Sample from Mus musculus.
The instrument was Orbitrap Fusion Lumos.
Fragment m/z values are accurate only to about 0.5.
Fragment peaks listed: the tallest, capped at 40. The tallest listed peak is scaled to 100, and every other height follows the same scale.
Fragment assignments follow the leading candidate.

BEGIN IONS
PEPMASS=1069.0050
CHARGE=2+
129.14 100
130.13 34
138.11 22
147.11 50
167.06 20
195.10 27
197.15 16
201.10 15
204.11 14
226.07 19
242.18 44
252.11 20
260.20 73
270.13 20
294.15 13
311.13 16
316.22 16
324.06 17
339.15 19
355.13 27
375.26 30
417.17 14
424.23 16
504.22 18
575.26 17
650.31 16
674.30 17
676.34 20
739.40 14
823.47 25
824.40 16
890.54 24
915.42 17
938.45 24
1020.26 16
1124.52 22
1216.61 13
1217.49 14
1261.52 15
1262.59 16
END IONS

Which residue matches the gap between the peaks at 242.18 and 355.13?
The difference is 112.95, which corresponds to leucine or isoleucine (L/I), residue mass 113.08.

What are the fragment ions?
y1 +K at 147.11, y2 +L at 260.20, y3 +D at 375.26, y5 +AE at 575.26, y6 +T at 676.34, y7 +F at 823.47, y8 +D at 938.45, y9 +W at 1124.52, y10 +H at 1261.52, b2 +LK at 242.18, b3 +I at 355.13, y1-18 at 129.14, b4-98 at 424.23, b6-98 at 650.31, b8-98 at 915.42, b10-98 at 1216.61, b15-98(2+) at 890.54, y4 or b4-18 at 504.22, precursor-98(2+) at 1020.26, y7 isotope at 824.40

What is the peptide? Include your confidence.
1. LKIS(ph)PEQHWDFTAEDLK, almost certain

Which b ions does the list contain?
b2 and b3.